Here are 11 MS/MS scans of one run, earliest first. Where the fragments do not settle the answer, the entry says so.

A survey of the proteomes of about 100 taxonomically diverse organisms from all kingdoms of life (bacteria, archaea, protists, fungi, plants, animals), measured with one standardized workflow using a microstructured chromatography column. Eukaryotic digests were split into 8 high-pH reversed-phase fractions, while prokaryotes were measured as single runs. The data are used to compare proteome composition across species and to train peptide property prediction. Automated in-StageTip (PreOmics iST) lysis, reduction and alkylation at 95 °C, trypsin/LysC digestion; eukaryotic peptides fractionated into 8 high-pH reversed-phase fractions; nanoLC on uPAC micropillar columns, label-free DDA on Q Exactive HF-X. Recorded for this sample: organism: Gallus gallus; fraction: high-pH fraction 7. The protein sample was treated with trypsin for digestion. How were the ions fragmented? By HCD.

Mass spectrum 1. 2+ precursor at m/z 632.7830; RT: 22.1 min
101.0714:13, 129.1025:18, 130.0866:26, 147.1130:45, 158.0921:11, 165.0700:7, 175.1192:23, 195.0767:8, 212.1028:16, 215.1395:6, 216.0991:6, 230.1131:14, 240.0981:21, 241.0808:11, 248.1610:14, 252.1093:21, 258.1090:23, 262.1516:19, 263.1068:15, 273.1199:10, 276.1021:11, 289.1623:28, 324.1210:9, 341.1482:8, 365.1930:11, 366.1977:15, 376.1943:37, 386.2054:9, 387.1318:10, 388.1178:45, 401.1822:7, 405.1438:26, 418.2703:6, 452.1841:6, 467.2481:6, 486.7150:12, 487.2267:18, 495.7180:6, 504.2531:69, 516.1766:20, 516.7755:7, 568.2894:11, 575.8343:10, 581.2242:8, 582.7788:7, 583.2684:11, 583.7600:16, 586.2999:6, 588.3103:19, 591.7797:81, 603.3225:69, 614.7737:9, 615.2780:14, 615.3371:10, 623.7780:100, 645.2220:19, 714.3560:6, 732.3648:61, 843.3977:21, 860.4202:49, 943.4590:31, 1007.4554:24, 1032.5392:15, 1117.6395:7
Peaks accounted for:
mz,ion
175.1192,y1
262.1516,y2
376.1943,y3
504.2531,y4
603.3225,y5
732.3648,y6
860.4202,y7
1007.4554,y8
258.1090,b2
405.1438,b3
158.0921,y1-NH3
487.2267,y4-NH3
586.2999,y5-NH3
714.3560,y6-H2O
843.3977,y7-NH3
943.4590,y8-CH4SO
495.7180,y8-NH3²⁺
240.0981,b2-H2O
241.0808,b2-NH3
341.1482,b3-CH4SO
387.1318,b3-H2O
388.1178,b3-NH3
516.1766,b4-NH3
645.2220,b5-NH3
101.0714,a1
230.1131,a2
623.7780,parent-H2O²⁺
276.1021,internal-M[Oxidation]Q
Peptide matches:
#1 QEM[Oxidation]QEVQNSR (prob. 99%)
Calculated monoisotopic mass: 1263.5514 Da
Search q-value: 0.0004
Protein's organism: Gallus gallus

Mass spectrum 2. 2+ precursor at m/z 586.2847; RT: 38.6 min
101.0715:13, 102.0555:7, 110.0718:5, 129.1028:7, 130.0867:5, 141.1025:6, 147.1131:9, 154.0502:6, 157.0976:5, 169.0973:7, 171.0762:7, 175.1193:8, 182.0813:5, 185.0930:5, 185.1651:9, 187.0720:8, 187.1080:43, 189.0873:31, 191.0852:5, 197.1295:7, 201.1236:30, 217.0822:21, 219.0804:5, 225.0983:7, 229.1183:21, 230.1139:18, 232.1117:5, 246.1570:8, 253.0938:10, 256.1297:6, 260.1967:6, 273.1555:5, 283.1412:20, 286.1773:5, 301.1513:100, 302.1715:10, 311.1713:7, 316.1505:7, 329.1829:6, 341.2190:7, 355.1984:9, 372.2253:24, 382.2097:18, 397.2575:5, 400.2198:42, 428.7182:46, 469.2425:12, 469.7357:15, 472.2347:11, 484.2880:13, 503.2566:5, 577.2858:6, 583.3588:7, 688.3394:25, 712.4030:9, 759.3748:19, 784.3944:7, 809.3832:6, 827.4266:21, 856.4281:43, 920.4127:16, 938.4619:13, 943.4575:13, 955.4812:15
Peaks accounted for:
mz,ion
147.1131,y1
260.1967,y2
397.2575,y3
484.2880,y4
583.3588,y5
712.4030,y6
827.4266,y7
955.4812,y8
217.0822,b2
129.1028,y1-H2O
130.0867,y1-NH3
938.4619,y8-NH3
469.2425,y8-H2O²⁺
469.7357,y8-NH3²⁺
189.0873,a2
577.2858,parent-H2O²⁺
316.1505,internal-EVS
101.0715,immonium Q
102.0555,immonium E
110.0718,immonium H
Peptide matches:
#1 SEQDEVSHLK (prob. 99%)
Calculated monoisotopic mass: 1170.5517 Da
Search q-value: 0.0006
Protein's organism: Gallus gallus

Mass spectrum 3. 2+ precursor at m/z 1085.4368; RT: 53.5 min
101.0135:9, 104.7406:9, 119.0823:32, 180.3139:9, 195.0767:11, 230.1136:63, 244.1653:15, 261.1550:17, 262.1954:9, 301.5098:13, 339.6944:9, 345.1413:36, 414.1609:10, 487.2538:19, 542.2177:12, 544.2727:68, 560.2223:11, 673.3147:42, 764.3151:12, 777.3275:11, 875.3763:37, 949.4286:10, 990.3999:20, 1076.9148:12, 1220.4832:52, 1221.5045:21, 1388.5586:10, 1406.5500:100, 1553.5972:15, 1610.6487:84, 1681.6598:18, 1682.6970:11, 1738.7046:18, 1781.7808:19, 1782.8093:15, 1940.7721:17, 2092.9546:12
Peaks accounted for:
mz,ion
261.1550,y2
487.2538,y4
544.2727,y5
673.3147,y6
875.3763,y8
990.3999,y9
1220.4832,y11
1406.5500,y13
1553.5972,y14
777.3275,y14²⁺
1610.6487,y15
1681.6598,y16
1738.7046,y17
1940.7721,y19
230.1136,b2
345.1413,b3
560.2223,b6
764.3151,b8
1388.5586,y13-H2O
414.1609,b4-H2O
542.2177,b6-H2O
1076.9148,parent-NH3²⁺
Peptide matches:
#1 TQDSGAGFGETEDSDEGPENK (prob. 99%)
Calculated monoisotopic mass: 2168.8618 Da
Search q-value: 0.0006

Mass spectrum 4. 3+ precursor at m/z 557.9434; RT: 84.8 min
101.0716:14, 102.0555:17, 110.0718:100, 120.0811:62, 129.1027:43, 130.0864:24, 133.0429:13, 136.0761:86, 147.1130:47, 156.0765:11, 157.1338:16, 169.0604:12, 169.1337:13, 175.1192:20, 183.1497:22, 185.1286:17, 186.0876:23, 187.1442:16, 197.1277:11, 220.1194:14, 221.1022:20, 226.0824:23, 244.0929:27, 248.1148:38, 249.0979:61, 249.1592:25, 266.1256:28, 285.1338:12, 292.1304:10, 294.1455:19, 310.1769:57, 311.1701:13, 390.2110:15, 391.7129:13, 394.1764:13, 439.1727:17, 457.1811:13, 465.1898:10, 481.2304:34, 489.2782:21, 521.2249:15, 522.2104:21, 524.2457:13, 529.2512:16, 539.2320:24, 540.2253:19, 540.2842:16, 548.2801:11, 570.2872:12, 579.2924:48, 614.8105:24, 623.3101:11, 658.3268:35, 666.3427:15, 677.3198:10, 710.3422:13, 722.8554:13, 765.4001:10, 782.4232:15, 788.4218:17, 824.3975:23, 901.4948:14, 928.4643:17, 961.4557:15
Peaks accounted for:
mz,ion
147.1130,y1
548.2801,y4
677.3198,y5
824.3975,y6
961.4557,y7
481.2304,y7²⁺
579.2924,y9²⁺
614.8105,y10²⁺
658.3268,y11²⁺
244.0929,b2
129.1027,y1-H2O
130.0864,y1-NH3
570.2872,y9-H2O²⁺
226.0824,b2-H2O
102.0555,a1
169.1337,internal-PV-CO
197.1277,internal-PV
285.1338,internal-HF
110.0718,immonium H
120.0811,immonium F
136.0761,immonium Y
Peptide matches:
#1 ENISAPVHFEYTHK (prob. 99%)
Calculated monoisotopic mass: 1670.8053 Da
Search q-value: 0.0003
Protein's organism: Gallus gallus

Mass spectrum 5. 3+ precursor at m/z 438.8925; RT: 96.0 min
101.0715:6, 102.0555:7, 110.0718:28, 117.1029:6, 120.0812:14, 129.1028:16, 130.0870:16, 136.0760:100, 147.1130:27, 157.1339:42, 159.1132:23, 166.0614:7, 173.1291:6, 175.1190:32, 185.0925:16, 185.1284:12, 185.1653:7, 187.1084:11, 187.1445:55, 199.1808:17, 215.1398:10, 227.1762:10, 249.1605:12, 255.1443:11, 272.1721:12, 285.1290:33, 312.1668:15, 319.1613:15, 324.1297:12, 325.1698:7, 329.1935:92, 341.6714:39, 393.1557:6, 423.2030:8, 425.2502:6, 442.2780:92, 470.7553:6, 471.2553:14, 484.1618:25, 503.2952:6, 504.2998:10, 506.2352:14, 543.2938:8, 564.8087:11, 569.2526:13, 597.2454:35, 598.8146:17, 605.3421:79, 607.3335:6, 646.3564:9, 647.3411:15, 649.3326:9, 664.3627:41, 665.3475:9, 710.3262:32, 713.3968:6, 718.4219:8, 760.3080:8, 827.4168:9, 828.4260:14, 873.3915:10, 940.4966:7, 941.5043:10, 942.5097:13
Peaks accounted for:
mz,ion
175.1190,y1
272.1721,y2
329.1935,y3
442.2780,y4
605.3421,y5
718.4219,y6
564.8087,y9²⁺
324.1297,b3
484.1618,b4
597.2454,b5
710.3262,b6
873.3915,b7
255.1443,y2-NH3
312.1668,y3-NH3
425.2502,y4-NH3
569.2526,a5
199.1808,internal-IL-CO
227.1762,internal-IL
102.0555,immonium E
110.0718,immonium H
136.0760,immonium Y
Peptide matches:
#1 GEHC[Carbamidomethyl]ILYLGPR (prob. 99%)
Calculated monoisotopic mass: 1313.6550 Da
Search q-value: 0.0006

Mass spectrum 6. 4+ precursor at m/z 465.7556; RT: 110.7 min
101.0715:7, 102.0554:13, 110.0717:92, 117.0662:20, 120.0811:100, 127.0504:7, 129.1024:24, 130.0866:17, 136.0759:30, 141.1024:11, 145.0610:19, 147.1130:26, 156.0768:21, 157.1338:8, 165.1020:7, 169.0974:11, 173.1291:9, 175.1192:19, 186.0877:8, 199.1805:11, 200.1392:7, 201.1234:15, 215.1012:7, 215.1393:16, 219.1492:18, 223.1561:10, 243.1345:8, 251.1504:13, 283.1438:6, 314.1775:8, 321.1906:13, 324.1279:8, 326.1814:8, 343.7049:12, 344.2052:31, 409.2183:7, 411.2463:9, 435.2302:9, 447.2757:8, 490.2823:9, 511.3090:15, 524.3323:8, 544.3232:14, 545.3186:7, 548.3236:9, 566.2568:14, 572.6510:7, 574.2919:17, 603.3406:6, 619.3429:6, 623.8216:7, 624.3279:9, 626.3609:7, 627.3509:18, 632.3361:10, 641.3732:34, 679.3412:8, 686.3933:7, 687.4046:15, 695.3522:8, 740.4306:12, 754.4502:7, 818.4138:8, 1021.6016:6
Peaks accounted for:
mz,ion
147.1130,y1
490.2823,y4
627.3509,y5
314.1775,y5²⁺
740.4306,y6
1021.6016,y9
511.3090,y9²⁺
572.6510,y16³⁺
145.0610,b2
129.1024,y1-H2O
130.0866,y1-NH3
127.0504,b2-H2O
117.0662,a2
409.2183,internal-SHLA
101.0715,immonium Q
102.0554,immonium E
110.0717,immonium H
Peptide matches:
#1 GSGQTSHLAPALLHTLEK (prob. 90%)
Calculated monoisotopic mass: 1858.9901 Da
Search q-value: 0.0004

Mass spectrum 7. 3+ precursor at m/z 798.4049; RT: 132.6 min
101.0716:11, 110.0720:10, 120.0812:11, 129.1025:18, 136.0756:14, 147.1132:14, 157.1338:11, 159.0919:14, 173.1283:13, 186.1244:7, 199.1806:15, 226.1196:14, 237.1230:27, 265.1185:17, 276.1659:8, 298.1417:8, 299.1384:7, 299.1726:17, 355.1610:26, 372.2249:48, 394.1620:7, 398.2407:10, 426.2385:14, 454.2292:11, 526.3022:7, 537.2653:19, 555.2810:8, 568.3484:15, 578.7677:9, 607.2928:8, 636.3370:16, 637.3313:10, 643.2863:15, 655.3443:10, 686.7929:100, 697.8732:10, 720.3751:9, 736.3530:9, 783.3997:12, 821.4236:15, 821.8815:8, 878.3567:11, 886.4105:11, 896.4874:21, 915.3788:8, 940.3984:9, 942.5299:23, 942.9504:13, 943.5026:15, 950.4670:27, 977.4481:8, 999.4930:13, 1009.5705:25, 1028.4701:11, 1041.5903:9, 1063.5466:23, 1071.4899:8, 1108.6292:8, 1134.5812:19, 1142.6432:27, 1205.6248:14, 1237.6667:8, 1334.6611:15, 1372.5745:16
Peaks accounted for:
mz,ion
147.1132,y1
526.3022,y4
655.3443,y5
783.3997,y6
896.4874,y7
1009.5705,y8
1108.6292,y9
1237.6667,y10
915.3788,b8
1028.4701,b9
578.7677,b10²⁺
643.2863,b11²⁺
129.1025,y1-H2O
637.3313,y5-H2O
101.0716,immonium Q
110.0720,immonium H
Peptide matches:
#1 MM[Oxidation]NTHLGNIQEVILQEHLEK (prob. 60%)
#2 M[Oxidation]MNTHLGNIQEVILQEHLEK (prob. 40%)
The doubt is over which residue is modified.
Protein's organism: Gallus gallus

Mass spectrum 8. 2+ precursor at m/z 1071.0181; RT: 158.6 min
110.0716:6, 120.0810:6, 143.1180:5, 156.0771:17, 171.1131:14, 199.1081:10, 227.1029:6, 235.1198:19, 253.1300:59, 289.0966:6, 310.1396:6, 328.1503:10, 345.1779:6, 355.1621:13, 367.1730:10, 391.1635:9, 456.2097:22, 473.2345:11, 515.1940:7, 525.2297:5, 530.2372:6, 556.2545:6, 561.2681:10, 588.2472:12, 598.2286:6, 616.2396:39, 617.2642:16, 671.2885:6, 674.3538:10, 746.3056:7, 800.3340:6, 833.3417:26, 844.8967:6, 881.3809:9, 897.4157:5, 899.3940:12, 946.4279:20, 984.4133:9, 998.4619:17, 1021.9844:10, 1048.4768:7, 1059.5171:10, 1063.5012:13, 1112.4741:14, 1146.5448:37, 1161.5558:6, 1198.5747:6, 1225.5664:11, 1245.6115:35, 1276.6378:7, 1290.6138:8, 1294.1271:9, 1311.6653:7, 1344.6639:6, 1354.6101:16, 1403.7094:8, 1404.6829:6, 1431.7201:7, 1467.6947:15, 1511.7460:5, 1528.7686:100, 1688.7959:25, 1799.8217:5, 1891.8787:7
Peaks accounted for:
mz,ion
556.2545,y4
671.2885,y5
1112.4741,y9
1225.5664,y10
1354.6101,y11
1467.6947,y12
171.1131,b2
561.2681,b5
674.3538,b6
1048.4768,y9-CH4SO
1290.6138,y11-CH4SO
143.1180,a2
120.0810,immonium F
Peptide matches:
#1 AVFDQIIELQNAQDAM[Oxidation]YR (prob. 90%)
Calculated monoisotopic mass: 2140.0259 Da
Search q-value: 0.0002
Protein's organism: Gallus gallus

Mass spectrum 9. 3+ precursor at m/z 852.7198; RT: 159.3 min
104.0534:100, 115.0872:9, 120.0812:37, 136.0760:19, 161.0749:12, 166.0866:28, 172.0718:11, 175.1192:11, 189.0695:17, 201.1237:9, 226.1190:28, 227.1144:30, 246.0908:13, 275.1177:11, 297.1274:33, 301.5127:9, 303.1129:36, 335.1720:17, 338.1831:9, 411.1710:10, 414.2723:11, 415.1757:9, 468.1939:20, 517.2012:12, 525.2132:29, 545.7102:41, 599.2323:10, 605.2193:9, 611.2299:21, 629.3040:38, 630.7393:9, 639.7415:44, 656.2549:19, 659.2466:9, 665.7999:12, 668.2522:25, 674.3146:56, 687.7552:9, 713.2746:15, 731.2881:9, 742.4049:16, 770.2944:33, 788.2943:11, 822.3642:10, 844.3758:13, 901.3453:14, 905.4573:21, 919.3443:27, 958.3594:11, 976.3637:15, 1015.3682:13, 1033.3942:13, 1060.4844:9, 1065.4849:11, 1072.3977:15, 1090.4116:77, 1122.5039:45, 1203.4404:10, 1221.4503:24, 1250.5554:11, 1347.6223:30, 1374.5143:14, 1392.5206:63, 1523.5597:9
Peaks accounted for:
mz,ion
175.1192,y1
338.1831,y2
629.3040,y4
905.4573,y6
1065.4849,y7
1122.5039,y8
1250.5554,y9
1347.6223,y10
674.3146,y10²⁺
201.1237,b2
665.7999,y10-NH3²⁺
1060.4844,b10-H2O
104.0534,immonium M
120.0812,immonium F
136.0760,immonium Y
Peptide matches:
#1 LSFTLDQESGMPQGC[Carbamidomethyl]YIYQYR (prob. 90%)
Calculated monoisotopic mass: 2555.1461 Da
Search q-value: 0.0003
Protein's organism: Gallus gallus

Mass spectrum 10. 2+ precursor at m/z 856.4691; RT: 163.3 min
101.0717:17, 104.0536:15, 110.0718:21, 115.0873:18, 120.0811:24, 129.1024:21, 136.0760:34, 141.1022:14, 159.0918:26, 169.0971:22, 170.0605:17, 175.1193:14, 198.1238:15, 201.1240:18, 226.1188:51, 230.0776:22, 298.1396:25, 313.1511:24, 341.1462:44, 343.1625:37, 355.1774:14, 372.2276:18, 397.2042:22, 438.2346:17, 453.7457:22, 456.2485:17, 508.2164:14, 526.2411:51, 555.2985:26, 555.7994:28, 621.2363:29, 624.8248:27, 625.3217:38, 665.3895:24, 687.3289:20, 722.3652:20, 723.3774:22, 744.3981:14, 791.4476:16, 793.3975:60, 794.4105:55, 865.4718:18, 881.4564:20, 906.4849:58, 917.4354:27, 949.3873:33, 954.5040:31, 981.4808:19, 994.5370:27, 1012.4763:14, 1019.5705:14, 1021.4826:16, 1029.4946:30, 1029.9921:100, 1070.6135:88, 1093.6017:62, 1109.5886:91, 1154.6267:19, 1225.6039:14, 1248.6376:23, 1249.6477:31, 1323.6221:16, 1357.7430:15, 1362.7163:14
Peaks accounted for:
mz,ion
1070.6135,y10
1357.7430,y13
355.1774,b3
129.1024,y1-H2O
159.0918,immonium W
Peptide matches:
#1 WPATSVPVIVIEGESK (prob. 50%)

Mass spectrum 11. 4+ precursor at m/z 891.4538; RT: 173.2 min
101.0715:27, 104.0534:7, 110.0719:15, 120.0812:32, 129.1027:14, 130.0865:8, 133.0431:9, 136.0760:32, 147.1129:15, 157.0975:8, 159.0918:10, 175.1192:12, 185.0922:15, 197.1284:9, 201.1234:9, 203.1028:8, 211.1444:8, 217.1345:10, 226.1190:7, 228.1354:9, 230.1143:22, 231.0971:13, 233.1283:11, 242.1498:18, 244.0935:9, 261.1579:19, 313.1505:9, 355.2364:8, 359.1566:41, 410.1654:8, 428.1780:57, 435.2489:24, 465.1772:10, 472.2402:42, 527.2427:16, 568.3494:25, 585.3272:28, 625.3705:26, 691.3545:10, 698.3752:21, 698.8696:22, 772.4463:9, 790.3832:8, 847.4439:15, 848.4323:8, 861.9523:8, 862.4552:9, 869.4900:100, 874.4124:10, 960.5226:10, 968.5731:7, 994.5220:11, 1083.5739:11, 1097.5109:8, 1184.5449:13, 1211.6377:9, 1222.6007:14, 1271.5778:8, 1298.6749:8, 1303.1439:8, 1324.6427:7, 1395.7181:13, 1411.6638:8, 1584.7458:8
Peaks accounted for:
mz,ion
147.1129,y1
261.1579,y2
568.3494,y5
625.3705,y6
772.4463,y7
869.4900,y8
435.2489,y8²⁺
968.5731,y9
1083.5739,y10
1211.6377,y12
1298.6749,y13
1395.7181,y14
698.3752,y14²⁺
231.0971,b2
359.1566,b3
472.2402,b4
585.3272,b5
129.1027,y1-H2O
130.0865,y1-NH3
1324.6427,y25-H2O²⁺
203.1028,a2
157.0975,internal-SP-CO
185.0922,internal-SP
197.1284,internal-VP
211.1444,internal-PL
228.1354,internal-LN
242.1498,internal-QL
244.0935,internal-GAD
313.1505,internal-PSGA
355.2364,internal-QLI
428.1780,internal-PSGAD
101.0715,immonium Q
110.0719,immonium H
120.0812,immonium F
136.0760,immonium Y
Peptide matches:
#1 TEQLIIQAPNSHPDIYSPYPSGADVPFGPPLNK (prob. 90%)
Calculated monoisotopic mass: 3561.7780 Da
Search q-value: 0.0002
Protein's organism: Gallus gallus